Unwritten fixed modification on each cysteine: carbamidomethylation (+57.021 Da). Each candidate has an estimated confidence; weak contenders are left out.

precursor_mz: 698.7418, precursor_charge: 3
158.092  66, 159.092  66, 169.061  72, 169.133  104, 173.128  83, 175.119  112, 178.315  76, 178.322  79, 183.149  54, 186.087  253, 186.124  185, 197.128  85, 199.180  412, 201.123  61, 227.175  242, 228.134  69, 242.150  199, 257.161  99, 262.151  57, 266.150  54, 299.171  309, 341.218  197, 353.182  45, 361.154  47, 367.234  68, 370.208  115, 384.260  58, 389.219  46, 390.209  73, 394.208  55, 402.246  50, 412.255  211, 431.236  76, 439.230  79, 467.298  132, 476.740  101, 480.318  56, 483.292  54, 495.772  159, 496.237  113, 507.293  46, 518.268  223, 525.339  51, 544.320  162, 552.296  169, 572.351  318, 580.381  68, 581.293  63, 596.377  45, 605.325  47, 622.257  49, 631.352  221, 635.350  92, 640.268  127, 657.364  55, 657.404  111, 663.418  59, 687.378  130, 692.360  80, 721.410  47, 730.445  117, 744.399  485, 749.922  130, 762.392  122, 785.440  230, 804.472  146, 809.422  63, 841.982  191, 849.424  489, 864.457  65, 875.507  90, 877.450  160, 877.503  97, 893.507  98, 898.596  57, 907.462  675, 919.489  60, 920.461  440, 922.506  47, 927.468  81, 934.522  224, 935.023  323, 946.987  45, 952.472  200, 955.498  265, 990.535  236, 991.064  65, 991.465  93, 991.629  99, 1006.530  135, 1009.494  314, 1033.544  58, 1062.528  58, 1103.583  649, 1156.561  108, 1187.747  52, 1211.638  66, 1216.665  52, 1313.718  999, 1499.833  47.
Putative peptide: ILNALAGKPLPVYGDGLQVR
Estimated confidence: 0.99
Calculated monoisotopic mass: 2093.1997 Da
Neutral mass: 2093.204 Da
Termini: one end was not made by the enzyme
Residues the ladder does not order: G16-L17, Q18-V19
Assignments: y1 at 175.119; y3 at 402.246; y5 at 572.351; y6 at 687.378; y7 at 744.399; y8 at 907.462; y9 at 1006.530; y10 at 1103.583; y10(2+) at 552.296; y11 at 1216.665; y12 at 1313.718; y12(2+) at 657.364; y13(2+) at 721.410; y14(2+) at 749.922; y15(2+) at 785.440; y16(2+) at 841.982; y17(2+) at 877.503; y18(2+) at 934.522; y19(2+) at 991.064; b2 at 227.175; b3 at 341.218; b4 at 412.255; b5 at 525.339; b6 at 596.377; b10 at 991.629; b12 at 1187.747; y1-NH3 at 158.092; y2-NH3 at 257.161; a2 at 199.180; a4 at 384.260; internal PV-CO at 169.133; internal NA at 186.087; internal GK at 186.124; internal PV at 197.128; internal LN at 228.134; internal LQ at 242.150; internal LNA at 299.171; internal NALA at 370.208; y18(2+)+i at 935.023

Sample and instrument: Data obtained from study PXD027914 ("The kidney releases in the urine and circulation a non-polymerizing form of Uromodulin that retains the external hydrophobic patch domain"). Conditions of this sample: organism: Homo sapiens; method: Orbitrap Fusion Lumos, trypsin digest, EThcD. Digest: trypsin. Fragmentation: HCD.